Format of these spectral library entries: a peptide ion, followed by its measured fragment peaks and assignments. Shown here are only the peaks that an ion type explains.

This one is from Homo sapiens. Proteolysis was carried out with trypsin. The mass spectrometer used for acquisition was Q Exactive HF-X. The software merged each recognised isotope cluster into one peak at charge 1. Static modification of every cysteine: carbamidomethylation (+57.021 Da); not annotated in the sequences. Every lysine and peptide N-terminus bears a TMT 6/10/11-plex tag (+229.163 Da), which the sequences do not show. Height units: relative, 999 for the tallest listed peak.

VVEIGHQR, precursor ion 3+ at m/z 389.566
102.055, 167 = immonium E
110.071, 999 = immonium H
112.087, 62 = immonium R-NH3
158.092, 80 = y1-NH3
167.093, 68 = int. GH-CO
175.119, 545 = y1
195.088, 161 = int. GH
220.622, 194 = y3^2+
230.170, 827 = cleaved tag
249.133, 90 = y4^2+
286.151, 98 = y2-NH3
301.243, 207 = a1
303.178, 219 = y2
323.146, 38 = int. GHQ
329.239, 445 = b1
400.312, 81 = a2
423.210, 38 = y3-NH3
428.307, 553 = b2
440.236, 146 = y3
480.231, 71 = y4-NH3
497.258, 619 = y4
529.354, 102 = a3
557.350, 636 = b3
610.342, 86 = y5
670.435, 46 = b4
727.453, 47 = b5
Match probability: 99%

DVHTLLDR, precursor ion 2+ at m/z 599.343
110.071, 279 = immonium H
112.087, 62 = immonium R-NH3
158.092, 60 = y1-NH3
175.119, 523 = y1
230.170, 508 = cleaved tag
273.119, 27 = y2-NH3
290.146, 25 = y2
345.197, 210 = b1
416.270, 43 = a2
444.265, 77 = b2
581.325, 58 = b3
590.339, 40 = precursor-H2O^2+
617.362, 31 = y5
664.362, 131 = b4-H2O
682.372, 189 = b4
754.419, 50 = y6
795.456, 46 = b5
853.488, 142 = y7
1023.568, 59 = b7
1197.679, 999 = precursor
Match probability: 99%